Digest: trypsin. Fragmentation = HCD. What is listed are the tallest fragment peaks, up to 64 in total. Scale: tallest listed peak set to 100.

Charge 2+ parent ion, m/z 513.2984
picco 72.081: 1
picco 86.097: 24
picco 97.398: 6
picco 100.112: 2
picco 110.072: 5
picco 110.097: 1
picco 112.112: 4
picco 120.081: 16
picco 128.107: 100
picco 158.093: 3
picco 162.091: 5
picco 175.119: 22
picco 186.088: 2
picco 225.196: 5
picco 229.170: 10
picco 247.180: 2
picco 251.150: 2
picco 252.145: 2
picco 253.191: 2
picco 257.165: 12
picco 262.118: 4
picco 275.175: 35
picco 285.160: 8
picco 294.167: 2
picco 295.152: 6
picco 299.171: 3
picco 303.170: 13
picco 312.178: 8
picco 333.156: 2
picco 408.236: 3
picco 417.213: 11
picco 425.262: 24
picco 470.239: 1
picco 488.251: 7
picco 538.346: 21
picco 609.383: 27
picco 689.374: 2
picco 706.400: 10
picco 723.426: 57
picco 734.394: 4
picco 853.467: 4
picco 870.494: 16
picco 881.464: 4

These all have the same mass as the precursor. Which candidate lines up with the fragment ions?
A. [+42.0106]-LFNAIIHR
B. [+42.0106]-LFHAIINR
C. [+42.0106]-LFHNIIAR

(A)
In terms of matched b and y ions, the counts are 10 for A, 4 for B and 4 for C.

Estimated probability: 99%
Matched peaks: a1 (128.107) | y6 (723.426) | a2 (275.175) | y5 (609.383) | Imm-L/I (86.097) | y3 (425.262) | y1 (175.119) | y4 (538.346) | Imm-F (120.081) | y7 (870.494) | b2 (303.170) | b3 (417.213) | y6-NH3 (706.400) | y2 (312.178) | b2-H2O (285.160) | b4 (488.251) | y2-NH3 (295.152) | Imm-H (110.072) | internal FN (262.118) | y7-NH3 (853.467) | internal NAI (299.171) | y1-NH3 (158.093) | y3-NH3 (408.236) | internal FNA (333.156) | internal NA (186.088) | internal IH (251.150) | y2-H2O (294.167) | b4-H2O (470.239)